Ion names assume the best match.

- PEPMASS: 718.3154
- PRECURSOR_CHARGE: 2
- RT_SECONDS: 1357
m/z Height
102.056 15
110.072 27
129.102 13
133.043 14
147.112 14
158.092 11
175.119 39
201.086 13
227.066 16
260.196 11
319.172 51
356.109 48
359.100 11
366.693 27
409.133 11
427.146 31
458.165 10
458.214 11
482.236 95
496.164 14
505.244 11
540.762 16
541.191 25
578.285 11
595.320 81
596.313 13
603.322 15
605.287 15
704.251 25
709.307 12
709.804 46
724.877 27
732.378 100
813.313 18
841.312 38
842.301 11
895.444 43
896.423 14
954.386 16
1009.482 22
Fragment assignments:
  175.119 y1
  319.172 y3
  482.236 y4
  595.320 y5
  732.378 y6
  366.693 y6²⁺
  895.444 y7
  1009.482 y8
  505.244 y8²⁺
  540.762 y9²⁺
  605.287 y10²⁺
  227.066 b2
  356.109 b3
  427.146 b4
  541.191 b5
  704.251 b6
  841.312 b7
  954.386 b8
  158.092 y1-NH3
  409.133 b4-H2O
  813.313 a7
  709.307 p-H2O²⁺
  709.804 p-NH3²⁺
  201.086 EA internal
  102.056 immonium E
  110.072 immonium H
Matches:
  (-17.03)-QDEANYHLYGSR (confident, 99%)
Modifications: cyclisation to pyroglutamate on the N-terminus | Error: -0.1 ppm | Share of listed intensity explained: 82% | Backbone bonds with an ion: 9 of 11 | Order not shown by the fragments: Q1-D2, G10-S11

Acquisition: The sample derives from Homo sapiens. The data were collected using HCD fragmentation.